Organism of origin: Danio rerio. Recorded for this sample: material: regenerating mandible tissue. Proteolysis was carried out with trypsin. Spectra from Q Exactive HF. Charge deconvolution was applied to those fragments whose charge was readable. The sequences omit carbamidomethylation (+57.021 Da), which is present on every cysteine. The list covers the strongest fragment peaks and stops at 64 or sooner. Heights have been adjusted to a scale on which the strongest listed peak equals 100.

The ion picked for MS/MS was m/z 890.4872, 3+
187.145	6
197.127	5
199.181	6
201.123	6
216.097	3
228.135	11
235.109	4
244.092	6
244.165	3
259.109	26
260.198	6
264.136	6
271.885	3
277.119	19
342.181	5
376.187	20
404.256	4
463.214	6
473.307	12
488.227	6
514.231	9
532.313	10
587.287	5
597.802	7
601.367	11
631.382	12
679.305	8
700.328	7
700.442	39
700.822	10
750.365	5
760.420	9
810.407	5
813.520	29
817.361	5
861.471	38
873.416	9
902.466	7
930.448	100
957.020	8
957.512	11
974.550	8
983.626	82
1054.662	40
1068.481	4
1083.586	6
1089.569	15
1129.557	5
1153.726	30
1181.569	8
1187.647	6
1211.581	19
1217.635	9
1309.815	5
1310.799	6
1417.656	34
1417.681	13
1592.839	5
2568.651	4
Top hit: RDGVCAASLPTTMGVVAGLLVQNVLK
P(correct): 0.90
PTMs: only the fixed ones; Monoisotopic mass: 2668.4404 Da; Explained intensity: 56%; Cleavages seen: 12 of 25; From protein: Ubiquitin-like modifier-activating enzyme 5 (uba5, X1WER2); Location: 242-267; Taxon: Danio rerio; Measured neutral mass: 2668.440 Da; Order taken from the database: R1-S8, P10-M13, G18-L19, N23-V24, L25-K26
Fragment annotation: 201.123 int. SL, 228.135 int. VQ, 260.198 y2, 473.307 y4, 587.287 int. PTTMGV, 601.367 y5, 700.328 b14-H2O²⁺, 700.442 y6, 700.822 b14-NH3²⁺, 813.520 y7, 817.361 b8, 930.448 b9, 983.626 y9, 1054.662 y10, 1153.726 y11, 1211.581 b12-H2O, 1309.815 y13, 1417.656 b14